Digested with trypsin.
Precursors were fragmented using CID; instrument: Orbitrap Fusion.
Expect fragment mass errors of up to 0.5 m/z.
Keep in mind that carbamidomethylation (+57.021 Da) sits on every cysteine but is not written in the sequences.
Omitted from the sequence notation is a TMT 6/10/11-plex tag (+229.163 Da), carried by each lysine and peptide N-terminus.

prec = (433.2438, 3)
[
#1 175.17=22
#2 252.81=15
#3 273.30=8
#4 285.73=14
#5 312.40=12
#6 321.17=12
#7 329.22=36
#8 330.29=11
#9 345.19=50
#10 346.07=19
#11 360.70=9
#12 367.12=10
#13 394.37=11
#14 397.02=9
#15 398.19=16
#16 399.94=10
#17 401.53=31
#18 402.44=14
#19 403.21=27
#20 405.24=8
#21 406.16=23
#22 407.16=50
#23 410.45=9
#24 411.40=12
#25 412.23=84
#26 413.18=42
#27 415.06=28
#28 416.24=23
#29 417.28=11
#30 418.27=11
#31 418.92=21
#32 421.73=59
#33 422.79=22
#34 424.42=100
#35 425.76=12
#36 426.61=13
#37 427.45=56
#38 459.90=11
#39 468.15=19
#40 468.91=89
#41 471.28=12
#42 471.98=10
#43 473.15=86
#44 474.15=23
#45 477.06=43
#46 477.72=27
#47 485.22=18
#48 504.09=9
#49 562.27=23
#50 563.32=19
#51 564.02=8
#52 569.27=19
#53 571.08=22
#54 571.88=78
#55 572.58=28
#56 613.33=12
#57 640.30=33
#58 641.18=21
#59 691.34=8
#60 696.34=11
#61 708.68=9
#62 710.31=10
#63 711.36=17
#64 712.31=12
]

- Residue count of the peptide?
  Residues: 10.

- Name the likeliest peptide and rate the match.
  DQPAATRPGR
Match confidence: secure

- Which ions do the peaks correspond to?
  175.17 y1
329.22 y3
345.19 b1
407.16 b6^2+
427.45 prec-H2O^3+
473.15 b2
474.15 b2 M+1
485.22 y4 or b7^2+
562.27 b9^2+

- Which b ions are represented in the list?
  b1, b2, b6 and b9.

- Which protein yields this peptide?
  Auxin transport protein BIG (PAPYR_8637, A0ABQ8UET3), residues 96 to 105.

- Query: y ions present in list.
  y1 and y3.

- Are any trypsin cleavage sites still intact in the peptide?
  No site was missed.